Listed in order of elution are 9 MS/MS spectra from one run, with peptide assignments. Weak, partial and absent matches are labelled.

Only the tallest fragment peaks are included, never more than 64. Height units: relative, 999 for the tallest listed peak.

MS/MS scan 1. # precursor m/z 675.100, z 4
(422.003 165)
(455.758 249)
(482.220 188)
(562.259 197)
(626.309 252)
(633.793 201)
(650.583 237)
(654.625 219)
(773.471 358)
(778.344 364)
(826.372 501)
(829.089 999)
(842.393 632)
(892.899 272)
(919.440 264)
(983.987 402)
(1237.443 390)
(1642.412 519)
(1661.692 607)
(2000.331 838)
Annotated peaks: {"y8²⁺": 482.220, "y11²⁺": 633.793, "y14²⁺": 778.344, "y7": 826.372, "y22³⁺": 829.089, "y15²⁺": 842.393, "y18²⁺": 983.987}
Possible identities:
* VLDQKFGIIKGTMTTTHSYTGDQR | 0.90
Matched intensity: 42%
Backbone bonds with an ion: 7 of 23

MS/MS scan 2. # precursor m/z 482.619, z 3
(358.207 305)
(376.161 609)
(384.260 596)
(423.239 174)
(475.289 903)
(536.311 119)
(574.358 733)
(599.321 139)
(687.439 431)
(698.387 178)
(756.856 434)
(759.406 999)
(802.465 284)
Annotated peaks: {"y3-H2O": 358.207, "b4": 384.260, "y4": 475.289, "y5": 574.358, "y6": 687.439, "b7": 759.406, "y7": 802.465}
Possible identities:
* KIAAPYDLVVQTK | 0.90
Matched intensity: 72%
Backbone bonds with an ion: 5 of 12

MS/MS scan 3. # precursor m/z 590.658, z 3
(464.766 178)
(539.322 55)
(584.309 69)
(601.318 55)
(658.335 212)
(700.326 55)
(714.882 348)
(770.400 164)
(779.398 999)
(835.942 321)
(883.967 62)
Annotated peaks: {"y8²⁺": 464.766, "y11²⁺": 601.318, "y12²⁺": 658.335, "y13²⁺": 714.882, "y14-H2O²⁺": 770.400, "y14²⁺": 779.398, "y15²⁺": 835.942}
Possible identities:
* VLELNASDDRGINVVR | 0.90
Matched intensity: 90%
Backbone bonds with an ion: 6 of 15

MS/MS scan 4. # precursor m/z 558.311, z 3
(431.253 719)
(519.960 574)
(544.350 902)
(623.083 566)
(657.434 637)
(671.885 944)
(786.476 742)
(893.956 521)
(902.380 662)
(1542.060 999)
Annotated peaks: {"y5": 544.350, "y6": 657.434, "y12²⁺": 671.885, "y7": 786.476}
Possible identities:
* DSKVEEAKELIGQVK | 0.90
Matched intensity: 44%
Backbone bonds with an ion: 4 of 14

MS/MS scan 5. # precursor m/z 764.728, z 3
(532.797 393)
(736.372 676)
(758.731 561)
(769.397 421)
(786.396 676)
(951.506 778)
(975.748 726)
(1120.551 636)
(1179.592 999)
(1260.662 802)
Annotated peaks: {"y9²⁺": 532.797, "y6": 736.372, "precursor-H2O³⁺": 758.731, "y8": 951.506, "y10": 1179.592}
Possible identities:
* EQHTLIIYDDLSKQAQAYR | 0.60

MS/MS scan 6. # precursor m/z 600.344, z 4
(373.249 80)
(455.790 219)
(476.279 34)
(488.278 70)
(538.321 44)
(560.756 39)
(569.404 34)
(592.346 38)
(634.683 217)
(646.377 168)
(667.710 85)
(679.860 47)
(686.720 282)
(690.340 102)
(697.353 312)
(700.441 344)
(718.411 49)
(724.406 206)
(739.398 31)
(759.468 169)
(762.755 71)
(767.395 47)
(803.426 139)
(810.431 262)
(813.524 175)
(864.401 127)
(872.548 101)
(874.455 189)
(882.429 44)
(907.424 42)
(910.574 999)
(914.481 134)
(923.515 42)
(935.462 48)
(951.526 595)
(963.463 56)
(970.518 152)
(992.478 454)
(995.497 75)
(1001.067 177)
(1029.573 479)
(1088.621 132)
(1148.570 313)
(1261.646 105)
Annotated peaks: {"y3": 373.249, "y8²⁺": 455.790, "y4": 488.278, "internal PLVLD": 538.321, "y17³⁺": 634.683, "y18³⁺": 667.710, "y19³⁺": 686.720, "y6": 700.441, "y20³⁺": 724.406, "y7": 813.524, "y8": 910.574, "y17²⁺": 951.526, "y18²⁺": 1001.067, "y19²⁺": 1029.573}
Possible identities:
* INLGVGAYRTEEGKPLVLDVVR | 0.90
Matched intensity: 53%
Backbone bonds with an ion: 9 of 21

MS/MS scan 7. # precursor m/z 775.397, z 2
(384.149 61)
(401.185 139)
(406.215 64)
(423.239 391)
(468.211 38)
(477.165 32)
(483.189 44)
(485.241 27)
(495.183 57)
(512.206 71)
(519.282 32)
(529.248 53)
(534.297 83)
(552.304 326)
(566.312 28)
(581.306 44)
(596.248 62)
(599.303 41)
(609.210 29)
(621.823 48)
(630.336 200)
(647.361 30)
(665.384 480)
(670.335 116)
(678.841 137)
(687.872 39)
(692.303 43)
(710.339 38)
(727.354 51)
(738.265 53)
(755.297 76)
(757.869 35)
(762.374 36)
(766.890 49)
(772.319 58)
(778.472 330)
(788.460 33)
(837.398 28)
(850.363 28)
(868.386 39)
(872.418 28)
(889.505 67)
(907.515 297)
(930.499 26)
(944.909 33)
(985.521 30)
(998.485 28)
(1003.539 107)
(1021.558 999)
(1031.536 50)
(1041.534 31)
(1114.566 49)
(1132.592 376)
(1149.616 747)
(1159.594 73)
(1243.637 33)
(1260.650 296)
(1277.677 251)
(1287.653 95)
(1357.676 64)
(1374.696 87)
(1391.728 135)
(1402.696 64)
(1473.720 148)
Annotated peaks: {"b4-NH3": 384.149, "b5-NH3": 512.206, "internal ILEY": 519.282, "y4-H2O": 534.297, "y4": 552.304, "y9-H2O²⁺": 566.312, "y10-H2O²⁺": 630.336, "y5": 665.384, "b7-NH3": 755.297, "precursor-NH3²⁺": 766.890, "b7": 772.319, "y6": 778.472, "b8-NH3": 868.386, "y7-H2O": 889.505, "y7": 907.515, "b9": 998.485, "y8-H2O": 1003.539, "y8": 1021.558, "y9-NH3": 1132.592, "y9": 1149.616, "y10-NH3": 1260.650, "y10": 1277.677, "y11-NH3": 1374.696, "y11": 1391.728}
Possible identities:
* SANQQNEILEYLK | 0.99
Matched intensity: 68%
Backbone bonds with an ion: 8 of 12

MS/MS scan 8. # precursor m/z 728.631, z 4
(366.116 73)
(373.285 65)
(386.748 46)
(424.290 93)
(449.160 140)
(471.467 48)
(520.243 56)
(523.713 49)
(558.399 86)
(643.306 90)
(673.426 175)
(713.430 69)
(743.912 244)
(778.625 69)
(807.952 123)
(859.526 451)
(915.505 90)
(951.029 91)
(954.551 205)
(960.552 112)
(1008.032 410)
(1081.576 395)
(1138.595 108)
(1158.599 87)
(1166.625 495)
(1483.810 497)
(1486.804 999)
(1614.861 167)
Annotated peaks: {"y3": 373.285, "y7²⁺": 386.748, "b4-H2O": 449.160, "y5": 558.399, "y6": 673.426, "y15²⁺": 743.912, "y16²⁺": 807.952, "y8": 859.526, "y20²⁺": 1008.032, "y21²⁺": 1081.576, "y23²⁺": 1166.625, "y15": 1486.804}
Possible identities:
* YDSTLGIFDADVKPSGDSALSVDGKIIK | 0.90
Matched intensity: 66%
Backbone bonds with an ion: 10 of 27

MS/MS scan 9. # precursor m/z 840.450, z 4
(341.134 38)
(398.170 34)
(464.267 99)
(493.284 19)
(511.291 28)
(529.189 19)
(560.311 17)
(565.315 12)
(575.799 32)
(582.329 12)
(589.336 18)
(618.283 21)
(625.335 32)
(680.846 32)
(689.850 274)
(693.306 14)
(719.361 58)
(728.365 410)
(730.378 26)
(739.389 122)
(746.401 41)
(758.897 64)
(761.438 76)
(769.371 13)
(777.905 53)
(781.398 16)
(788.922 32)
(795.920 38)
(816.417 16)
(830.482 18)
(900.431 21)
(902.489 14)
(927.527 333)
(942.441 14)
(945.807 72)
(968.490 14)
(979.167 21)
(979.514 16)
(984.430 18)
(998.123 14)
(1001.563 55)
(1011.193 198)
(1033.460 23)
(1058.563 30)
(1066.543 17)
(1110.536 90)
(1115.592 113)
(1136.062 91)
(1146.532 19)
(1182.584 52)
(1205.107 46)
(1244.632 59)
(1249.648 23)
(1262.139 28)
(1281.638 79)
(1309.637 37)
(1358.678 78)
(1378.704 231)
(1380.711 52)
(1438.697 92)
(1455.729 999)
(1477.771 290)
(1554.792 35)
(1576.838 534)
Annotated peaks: {"internal PNEG": 398.170, "y8²⁺": 464.267, "internal PVNTV": 511.291, "internal PLQKD": 582.329, "y5": 589.336, "y13-H2O²⁺": 719.361, "y13²⁺": 728.365, "y14²⁺": 777.905, "y7": 830.482, "y8": 927.527, "y25³⁺": 945.807, "y27³⁺": 1011.193, "y9": 1058.563, "y10": 1115.592, "y20²⁺": 1136.062, "y11": 1244.632, "y12": 1358.678, "y13-NH3": 1438.697, "y13": 1455.729, "y14": 1554.792}
Possible identities:
* LTIPVNTVIHPEYVEVVPNEGMPLQKDQAK | 0.90
Matched intensity: 52%
Backbone bonds with an ion: 12 of 29

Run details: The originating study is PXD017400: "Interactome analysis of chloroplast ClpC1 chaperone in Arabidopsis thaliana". Material from Arabidopsis thaliana was analysed. Experimental condition: material: rosette leaf, StrepTactin affinity eluate. Enzyme used for proteolysis: trypsin. Mass spectrometer used: Q Exactive.